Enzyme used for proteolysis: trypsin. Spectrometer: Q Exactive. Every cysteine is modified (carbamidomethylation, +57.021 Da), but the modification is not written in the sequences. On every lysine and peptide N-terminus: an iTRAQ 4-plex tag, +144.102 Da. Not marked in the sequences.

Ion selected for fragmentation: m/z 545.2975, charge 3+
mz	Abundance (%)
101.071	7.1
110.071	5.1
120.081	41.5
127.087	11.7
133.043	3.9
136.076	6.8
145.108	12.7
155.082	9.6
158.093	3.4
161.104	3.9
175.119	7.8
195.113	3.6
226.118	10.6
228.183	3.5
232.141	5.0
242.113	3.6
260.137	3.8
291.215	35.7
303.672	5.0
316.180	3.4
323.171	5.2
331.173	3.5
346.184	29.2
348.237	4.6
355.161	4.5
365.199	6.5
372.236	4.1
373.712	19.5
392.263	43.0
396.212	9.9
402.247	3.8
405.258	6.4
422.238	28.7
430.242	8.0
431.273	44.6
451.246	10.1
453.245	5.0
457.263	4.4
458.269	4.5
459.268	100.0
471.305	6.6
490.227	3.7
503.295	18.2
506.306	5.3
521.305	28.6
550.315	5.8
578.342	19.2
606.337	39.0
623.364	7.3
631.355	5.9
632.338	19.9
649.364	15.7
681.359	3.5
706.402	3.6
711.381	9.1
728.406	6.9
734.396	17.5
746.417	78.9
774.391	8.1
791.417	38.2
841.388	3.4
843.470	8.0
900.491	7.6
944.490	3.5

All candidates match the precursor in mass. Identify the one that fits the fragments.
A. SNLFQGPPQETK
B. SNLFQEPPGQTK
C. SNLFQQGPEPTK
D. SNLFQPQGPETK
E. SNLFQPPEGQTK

Option A, SNLFQGPPQETK. Ion types: b and y; matched: 15 for A, 8 for B, 8 for C, 9 for D and 8 for E.

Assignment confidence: firm, 99%
Peak annotations:
mz,ion
459.268,b3
746.417,y5
431.273,a3
392.263,y2
120.081,imm(F)
606.337,b4
791.417,b6
291.215,y1
346.184,b2
422.238,y6++
521.305,y3
632.338,y4-NH3
373.712,y5++
578.342,a4
503.295,y3-H2O
734.396,b5
649.364,y4
145.108,tag ion
127.087,internal GP-CO
226.118,internal PQ
155.082,internal GP
774.391,b6-NH3
843.470,y6
430.242,y10+++
900.491,y7
101.071,imm(Q)
728.406,y5-H2O
365.199,y5-NH3++
631.355,y4-H2O
323.171,internal PPQ
232.141,b1
355.161,internal PQE
195.113,internal PP
706.402,a5
316.180,y4-H2O++